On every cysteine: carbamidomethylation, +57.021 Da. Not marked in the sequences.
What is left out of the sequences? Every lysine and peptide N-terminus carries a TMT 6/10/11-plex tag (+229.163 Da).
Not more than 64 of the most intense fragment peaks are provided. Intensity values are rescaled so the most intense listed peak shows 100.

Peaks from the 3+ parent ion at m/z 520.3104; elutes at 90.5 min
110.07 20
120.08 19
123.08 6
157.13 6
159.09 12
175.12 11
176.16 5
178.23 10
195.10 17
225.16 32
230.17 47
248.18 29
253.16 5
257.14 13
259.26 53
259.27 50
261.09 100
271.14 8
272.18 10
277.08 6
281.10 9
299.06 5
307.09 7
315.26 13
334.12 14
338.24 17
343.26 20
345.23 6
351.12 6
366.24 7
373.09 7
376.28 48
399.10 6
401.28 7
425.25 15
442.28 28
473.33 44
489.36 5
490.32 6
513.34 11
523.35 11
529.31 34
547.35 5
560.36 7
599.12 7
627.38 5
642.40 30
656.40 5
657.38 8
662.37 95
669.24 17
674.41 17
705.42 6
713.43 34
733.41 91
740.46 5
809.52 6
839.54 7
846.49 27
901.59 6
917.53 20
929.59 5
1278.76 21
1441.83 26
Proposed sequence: LFGN[Deamidated]ALALSPGLR
Match confidence: high
Mass error: +0.8 ppm
Explained intensity: 41%
Protein: Uncharacterized oxidoreductase YcsN (ycsN, P42972)
Position in protein: 61-73
Residues the ladder does not order: G11-L12
Peak annotations: 662.37 b4; 733.41 b5; 230.17 cleaved tag; 529.31 y5; 713.43 y7; 642.40 y6; 442.28 y4; 846.49 b6; 343.26 b1; 917.53 b7; 120.08 imm(F); 425.25 y4-NH3; 315.26 a1; 175.12 y1; 345.23 y3; 705.42 a5; 490.32 b2; 547.35 b3

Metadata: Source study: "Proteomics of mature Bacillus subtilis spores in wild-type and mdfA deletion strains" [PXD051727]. The biological source of the sample is Bacillus subtilis PY79. Recorded for this sample: strain: PY79; material: mature spores; extract: high pH reversed-phase peptide fraction; fraction: 7. Protein cleavage by trypsin. Note that the instrument was Orbitrap Fusion.